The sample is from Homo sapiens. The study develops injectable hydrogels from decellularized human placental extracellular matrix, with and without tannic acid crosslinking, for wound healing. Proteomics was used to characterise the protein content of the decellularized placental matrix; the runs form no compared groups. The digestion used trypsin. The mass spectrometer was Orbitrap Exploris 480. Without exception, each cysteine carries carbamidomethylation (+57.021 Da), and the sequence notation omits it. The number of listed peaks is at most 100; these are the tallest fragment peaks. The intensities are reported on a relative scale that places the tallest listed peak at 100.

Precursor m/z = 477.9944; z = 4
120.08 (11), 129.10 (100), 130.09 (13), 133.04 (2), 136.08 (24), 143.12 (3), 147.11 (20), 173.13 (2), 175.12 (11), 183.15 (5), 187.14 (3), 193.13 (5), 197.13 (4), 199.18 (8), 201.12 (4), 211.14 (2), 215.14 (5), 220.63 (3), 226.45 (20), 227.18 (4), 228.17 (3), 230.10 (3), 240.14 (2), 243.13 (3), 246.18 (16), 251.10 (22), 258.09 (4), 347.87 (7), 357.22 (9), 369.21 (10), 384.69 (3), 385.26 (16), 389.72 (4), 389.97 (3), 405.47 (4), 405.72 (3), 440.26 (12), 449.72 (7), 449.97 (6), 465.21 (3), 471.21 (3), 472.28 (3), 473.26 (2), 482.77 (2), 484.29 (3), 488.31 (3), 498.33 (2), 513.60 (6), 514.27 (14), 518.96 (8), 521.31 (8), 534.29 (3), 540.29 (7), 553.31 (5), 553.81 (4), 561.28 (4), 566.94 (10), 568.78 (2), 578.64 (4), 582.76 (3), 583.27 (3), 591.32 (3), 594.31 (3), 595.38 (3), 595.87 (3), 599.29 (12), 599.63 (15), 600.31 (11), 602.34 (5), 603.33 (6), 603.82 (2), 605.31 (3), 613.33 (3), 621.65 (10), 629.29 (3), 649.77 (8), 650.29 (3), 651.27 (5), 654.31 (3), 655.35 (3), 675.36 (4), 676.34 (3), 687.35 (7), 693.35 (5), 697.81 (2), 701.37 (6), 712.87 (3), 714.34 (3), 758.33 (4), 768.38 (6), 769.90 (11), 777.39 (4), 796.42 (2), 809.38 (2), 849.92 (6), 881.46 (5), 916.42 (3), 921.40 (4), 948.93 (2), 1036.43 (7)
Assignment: LPCHENRECSKLPLR
Confidence: good, 90%
Also possible: none in contention
Calculated mass: 1907.9458 Da
Mass error: +1.4 ppm
Explained intensity: 19%
Cleavages seen: 7 of 14
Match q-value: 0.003
Taxon: Homo sapiens
Observed mass: 1907.948 Da
Residues the ladder does not order: E5-K11, P13-L14
Ions assigned: 175.12 -> y1 +R; 385.26 -> y3 +PL; 193.13 -> y3²⁺; 498.33 -> y4 +L; 701.37 -> y11²⁺; 769.90 -> y12²⁺ +H; 513.60 -> y12³⁺; 849.92 -> y13²⁺ +C; 566.94 -> y13³⁺; 599.29 -> y14³⁺ +P; 449.72 -> y14⁴⁺; 211.14 -> b2 +LP; 471.21 -> b11³⁺; 183.15 -> a2; 133.04 -> imm C(cam); 449.97 -> y14⁴⁺ isotope; 599.63 -> y14³⁺ isotope